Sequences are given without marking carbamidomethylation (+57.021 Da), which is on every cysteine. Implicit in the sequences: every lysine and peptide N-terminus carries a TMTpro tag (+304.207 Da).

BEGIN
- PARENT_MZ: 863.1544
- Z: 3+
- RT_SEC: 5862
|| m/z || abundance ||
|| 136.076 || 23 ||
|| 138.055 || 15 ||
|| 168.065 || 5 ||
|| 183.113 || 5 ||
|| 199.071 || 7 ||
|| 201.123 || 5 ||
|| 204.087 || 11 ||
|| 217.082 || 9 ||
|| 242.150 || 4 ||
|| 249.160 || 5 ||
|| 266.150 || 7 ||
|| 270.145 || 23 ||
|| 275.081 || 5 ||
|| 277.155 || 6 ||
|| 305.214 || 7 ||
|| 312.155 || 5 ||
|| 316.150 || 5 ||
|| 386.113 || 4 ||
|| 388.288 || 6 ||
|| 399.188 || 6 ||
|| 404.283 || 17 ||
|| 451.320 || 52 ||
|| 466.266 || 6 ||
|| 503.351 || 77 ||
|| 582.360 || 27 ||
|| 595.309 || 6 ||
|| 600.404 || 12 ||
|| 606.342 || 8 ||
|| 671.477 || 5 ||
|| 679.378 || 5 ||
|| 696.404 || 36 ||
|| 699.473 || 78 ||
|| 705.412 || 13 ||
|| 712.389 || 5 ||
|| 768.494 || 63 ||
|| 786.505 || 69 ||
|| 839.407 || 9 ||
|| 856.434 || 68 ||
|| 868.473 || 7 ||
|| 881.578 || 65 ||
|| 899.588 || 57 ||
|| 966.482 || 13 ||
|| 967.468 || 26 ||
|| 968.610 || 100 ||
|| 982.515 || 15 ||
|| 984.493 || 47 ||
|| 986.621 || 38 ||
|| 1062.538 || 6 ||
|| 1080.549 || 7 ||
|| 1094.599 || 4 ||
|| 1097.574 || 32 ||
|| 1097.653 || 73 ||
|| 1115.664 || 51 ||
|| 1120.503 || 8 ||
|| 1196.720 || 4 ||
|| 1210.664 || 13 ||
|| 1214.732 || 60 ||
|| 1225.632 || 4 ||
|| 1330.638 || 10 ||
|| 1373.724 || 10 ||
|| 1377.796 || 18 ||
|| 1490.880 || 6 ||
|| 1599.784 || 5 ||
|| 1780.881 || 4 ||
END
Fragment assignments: 451.32: y1; 582.36: y2; 696.40: y3; 856.43: y4; 984.49: y5; 1097.57: y6; 1210.66: y7; 1373.72: y8; 404.28: b1; 503.35: b2; 600.40: b3; 699.47: b4; 786.51: b5; 899.59: b6; 986.62: b7; 1115.66: b8; 1214.73: b9; 1377.80: b10; 1490.88: b11; 679.38: y3-NH3; 839.41: y4-NH3; 967.47: y5-NH3; 1080.55: y6-NH3; 768.49: b5-H2O; 881.58: b6-H2O; 968.61: b7-H2O; 1097.65: b8-H2O; 1196.72: b9-H2O; 671.48: a4; 183.11: int(SL-H2O); 199.07: int(SE-H2O); 201.12: int(SL); 217.08: int(SE); 242.15: int(LQ); 249.16: int(YL-CO); 275.08: int(CN); 277.16: int(YL); 316.15: int(SEV); 136.08: imm(Y); 305.21: cleaved tag
Best hit: VVPVSLSEVYLLQCNMK
How sure: 99%
Mods: only the fixed ones; Molecular formula: C104[13C]14H197N23[15N]4O32S2; Monoisotopic mass: 2586.4410 Da; Matched intensity: 86%; Bonds covered: 16 of 16; Source protein: Protein TANC2 (Tanc2, F1LTE0); Residues: 678-694; Taxon: Rattus norvegicus; Measured neutral mass: 2586.441 Da

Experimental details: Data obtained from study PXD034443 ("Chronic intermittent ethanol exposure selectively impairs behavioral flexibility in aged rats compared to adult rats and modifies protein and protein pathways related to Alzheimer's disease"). Organism(s): Rattus norvegicus. The proteins underwent trypsin digestion. Spectra from Q Exactive HF.